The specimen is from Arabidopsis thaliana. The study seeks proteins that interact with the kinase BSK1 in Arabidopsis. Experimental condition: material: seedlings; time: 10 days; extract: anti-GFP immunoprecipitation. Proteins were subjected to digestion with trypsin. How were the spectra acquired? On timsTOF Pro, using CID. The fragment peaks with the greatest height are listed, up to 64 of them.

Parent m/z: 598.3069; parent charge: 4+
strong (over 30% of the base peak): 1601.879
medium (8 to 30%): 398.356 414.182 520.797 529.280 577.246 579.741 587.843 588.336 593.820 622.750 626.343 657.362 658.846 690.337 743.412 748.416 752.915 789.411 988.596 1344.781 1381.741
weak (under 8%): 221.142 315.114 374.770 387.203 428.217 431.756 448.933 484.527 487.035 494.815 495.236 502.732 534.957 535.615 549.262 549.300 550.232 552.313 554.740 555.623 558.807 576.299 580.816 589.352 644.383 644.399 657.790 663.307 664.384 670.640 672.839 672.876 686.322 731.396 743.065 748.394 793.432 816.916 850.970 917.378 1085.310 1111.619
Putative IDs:
* YFEHIVPC(+57.02)GIADKEVTSLRR - fairly confident, 90%
Mods: carbamidomethylation on C8
Elemental formula: C106H168N30O31S
Precursor mass error: -9.5 ppm
Cleavages seen: 10 of 19
From protein: Octanoyltransferase LIP2, mitochondrial (LIP2, Q9SXP7)
Location: 171-190
Species: Arabidopsis thaliana
Measured neutral mass: 2389.198 Da
Annotation: 315.11 (internal PC(+57.02)G), 414.18 (internal FEH), 448.93 (y12+++), 552.31 (y9++), 577.25 (b4), 587.84 (y10++), 593.82 (p-H2O++++), 644.38 (y11++), 664.38 (y12-NH3++), 672.88 (y12++), 690.34 (b5), 743.07 (y19+++), 752.92 (y13++), 789.41 (b6), 850.97 (y15++), 988.60 (y8), 1344.78 (y12), 1601.88 (y14)